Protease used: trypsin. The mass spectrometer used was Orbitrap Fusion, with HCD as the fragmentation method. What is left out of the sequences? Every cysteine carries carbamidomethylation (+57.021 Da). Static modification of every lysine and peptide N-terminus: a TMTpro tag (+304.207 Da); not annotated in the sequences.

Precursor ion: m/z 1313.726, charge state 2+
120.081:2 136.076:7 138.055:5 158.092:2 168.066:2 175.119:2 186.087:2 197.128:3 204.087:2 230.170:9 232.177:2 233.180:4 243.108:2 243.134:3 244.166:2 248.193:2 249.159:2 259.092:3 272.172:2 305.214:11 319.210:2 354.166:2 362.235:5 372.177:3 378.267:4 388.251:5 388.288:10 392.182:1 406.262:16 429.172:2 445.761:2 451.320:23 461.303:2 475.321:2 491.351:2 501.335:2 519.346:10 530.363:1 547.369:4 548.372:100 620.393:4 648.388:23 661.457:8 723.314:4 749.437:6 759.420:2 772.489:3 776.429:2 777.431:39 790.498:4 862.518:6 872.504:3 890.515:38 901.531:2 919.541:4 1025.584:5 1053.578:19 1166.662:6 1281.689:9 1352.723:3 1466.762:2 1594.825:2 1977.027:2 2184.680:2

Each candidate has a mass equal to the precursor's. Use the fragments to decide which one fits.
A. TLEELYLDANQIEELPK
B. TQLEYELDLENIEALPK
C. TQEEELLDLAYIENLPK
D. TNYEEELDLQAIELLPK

The peptide is TLEELYLDANQIEELPK (A). Looking at matched b and y ions, we get 16 for A, 4 for B, 4 for C and 4 for D.

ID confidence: 99%
Peak identities: 136.076 -> Imm-Y, 158.092 -> int(AN-CO), 186.087 -> int(AN), 243.108 -> int(NQ), 243.134 -> int(LE), 259.092 -> int(EE), 305.214 -> cleaved tag, 354.166 -> int(LEE-H2O), 372.177 -> int(LEE), 378.267 -> a1, 392.182 -> int(YLD), 406.262 -> b1, 429.172 -> int(DANQ), 451.320 -> y1, 491.351 -> a2, 501.335 -> b2-H2O, 519.346 -> b2, 530.363 -> y2-H2O, 548.372 -> y2, 620.393 -> a3, 648.388 -> b3, 661.457 -> y3, 749.437 -> a4, 759.420 -> b4-H2O, 772.489 -> y4-H2O, 777.431 -> b4, 790.498 -> y4, 862.518 -> a5, 872.504 -> b5-H2O, 890.515 -> b5, 901.531 -> y5-H2O, 919.541 -> y5, 1025.584 -> a6, 1053.578 -> b6, 1166.662 -> b7, 1281.689 -> b8, 1352.723 -> b9, 1466.762 -> b10, 1594.825 -> b11